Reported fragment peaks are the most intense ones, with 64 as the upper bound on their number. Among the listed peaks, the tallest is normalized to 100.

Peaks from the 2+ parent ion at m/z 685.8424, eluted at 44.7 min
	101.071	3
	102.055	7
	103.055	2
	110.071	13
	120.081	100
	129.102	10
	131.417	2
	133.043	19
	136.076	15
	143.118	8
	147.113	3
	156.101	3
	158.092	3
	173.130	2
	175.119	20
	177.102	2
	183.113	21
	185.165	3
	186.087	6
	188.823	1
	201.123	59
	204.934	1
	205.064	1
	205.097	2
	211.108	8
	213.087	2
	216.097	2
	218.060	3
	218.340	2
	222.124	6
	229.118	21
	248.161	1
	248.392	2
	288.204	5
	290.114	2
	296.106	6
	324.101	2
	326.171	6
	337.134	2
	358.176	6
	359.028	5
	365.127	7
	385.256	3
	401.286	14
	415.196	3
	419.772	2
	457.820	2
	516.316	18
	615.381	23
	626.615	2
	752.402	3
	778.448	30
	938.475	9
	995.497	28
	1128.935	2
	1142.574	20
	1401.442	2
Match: EVFGC[+57.0215]YVDLLR
Probability: 50%
Could also be: EVFGC[+57.0215]YVDLIR - 50%
The I/L forms fit the peaks equally well.
Neutral mass: 1369.670 Da
Matched peaks, taking the likeliest candidate:
102.055 → a1
120.081 → imm(F)
133.043 → imm(C(cam))
136.076 → imm(Y)
158.092 → y1-NH3
175.119 → y1
177.102 → int FG-CO
201.123 → a2
205.097 → int FG
211.108 → b2-H2O
218.060 → int GC[+57.0215]
229.118 → b2
288.204 → y2
296.106 → int C[+57.0215]Y-CO
324.101 → int C[+57.0215]Y
358.176 → b3-H2O
365.127 → int FGC[+57.0215]
401.286 → y3
415.196 → b4-H2O
516.316 → y4
615.381 → y5
778.448 → y6
938.475 → y7
995.497 → y8
1142.574 → y9

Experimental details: The sample: organism: Helicobacter pylori. Cleaved with trypsin.